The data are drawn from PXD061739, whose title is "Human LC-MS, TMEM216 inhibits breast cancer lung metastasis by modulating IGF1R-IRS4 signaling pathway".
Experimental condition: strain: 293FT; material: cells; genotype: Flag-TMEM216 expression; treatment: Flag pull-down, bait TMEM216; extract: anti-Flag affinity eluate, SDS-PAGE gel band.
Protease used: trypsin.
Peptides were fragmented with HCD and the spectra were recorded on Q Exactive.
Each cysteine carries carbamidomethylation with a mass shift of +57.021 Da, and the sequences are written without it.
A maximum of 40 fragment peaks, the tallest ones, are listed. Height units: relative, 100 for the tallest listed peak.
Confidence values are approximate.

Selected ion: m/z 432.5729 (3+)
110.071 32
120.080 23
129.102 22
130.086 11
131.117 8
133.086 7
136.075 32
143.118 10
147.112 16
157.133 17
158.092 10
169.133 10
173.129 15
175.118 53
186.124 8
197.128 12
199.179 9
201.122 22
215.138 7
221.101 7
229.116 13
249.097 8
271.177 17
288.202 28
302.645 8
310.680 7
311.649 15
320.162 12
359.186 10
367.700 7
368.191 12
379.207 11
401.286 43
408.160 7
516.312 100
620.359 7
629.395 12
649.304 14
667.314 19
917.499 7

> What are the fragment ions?
516.312: y4; 175.118: y1; 401.286: y3; 110.071: immonium H; 288.202: y2; 201.122: int. SL; 667.314: b6; 271.177: y2-NH3; 173.129: int. SL-CO; 649.304: b6-H2O; 229.116: int. LD; 629.395: y5; 379.207: b3; 158.092: y1-NH3; 917.499: y8

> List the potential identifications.
LQHSNSLDLLR
Confidence: 0.99

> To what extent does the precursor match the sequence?
Referenced to the computed m/z of 432.5737, the error is -1.9 ppm.

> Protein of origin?
FAST kinase domain-containing protein 1, mitochondrial (FASTKD1, Q53R41), residues 491 to 501.

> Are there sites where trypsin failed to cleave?
No missed sites.